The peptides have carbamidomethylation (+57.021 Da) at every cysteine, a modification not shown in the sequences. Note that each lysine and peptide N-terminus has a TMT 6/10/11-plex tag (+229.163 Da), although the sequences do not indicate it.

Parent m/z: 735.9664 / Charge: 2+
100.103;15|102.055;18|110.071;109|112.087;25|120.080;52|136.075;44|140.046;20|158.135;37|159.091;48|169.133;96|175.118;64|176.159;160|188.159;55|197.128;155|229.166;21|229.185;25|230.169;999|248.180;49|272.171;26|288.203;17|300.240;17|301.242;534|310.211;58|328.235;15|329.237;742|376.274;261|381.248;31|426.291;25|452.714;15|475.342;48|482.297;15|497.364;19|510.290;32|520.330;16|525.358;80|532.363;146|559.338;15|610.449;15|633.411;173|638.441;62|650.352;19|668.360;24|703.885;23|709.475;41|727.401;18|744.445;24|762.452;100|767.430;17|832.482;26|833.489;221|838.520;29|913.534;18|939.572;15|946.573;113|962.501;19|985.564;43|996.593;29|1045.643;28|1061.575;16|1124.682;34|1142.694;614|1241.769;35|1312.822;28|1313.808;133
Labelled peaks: 376.274 (y_1 +K), 475.342 (y_2 +V), 532.363 (y_3 +G), 633.411 (y_4 +T), 762.452 (y_5 +E), 833.489 (y_6 +A), 946.573 (y_7 +I), 1045.643 (y_8 +V), 1142.694 (y_9 +P), 329.237 (b_1 +V), 426.291 (b_2 +P), 525.358 (b_3 +V), 638.441 (b_4 +I), 709.475 (b_5 +A), 838.520 (b_6 +E), 939.572 (b_7 +T), 996.593 (b_8 +G), 744.445 (y_5-18), 1124.682 (y_9-18), 301.242 (a_1), 497.364 (a_3), 610.449 (a_4), 169.133 (int(PV-28)), 197.128 (int(PV)), 310.211 (int(PVI)), 381.248 (int(PVIA)), 510.290 (int(PVIAE)), 102.055 (E immonium), 230.169 (whole tag)
Top hit: VPVIAETGVK (99%)
Modifications: only the fixed ones | Chemical formula: C62[13C]8H121N13[15N]2O18 | Precursor error: -2.8 ppm | Matched intensity: 79% | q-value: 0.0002 | Protein: Sarcosine dehydrogenase, mitochondrial (NEMVEDRAFT_v1g174872, A7SVT6) | Species: Nematostella vectensis

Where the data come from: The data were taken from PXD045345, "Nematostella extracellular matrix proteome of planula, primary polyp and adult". The sample was obtained from Nematostella vectensis. Recorded for this sample: material: decellularized mesoglea (extracellular matrix). Digestion protease: trypsin. Acquired on Q Exactive.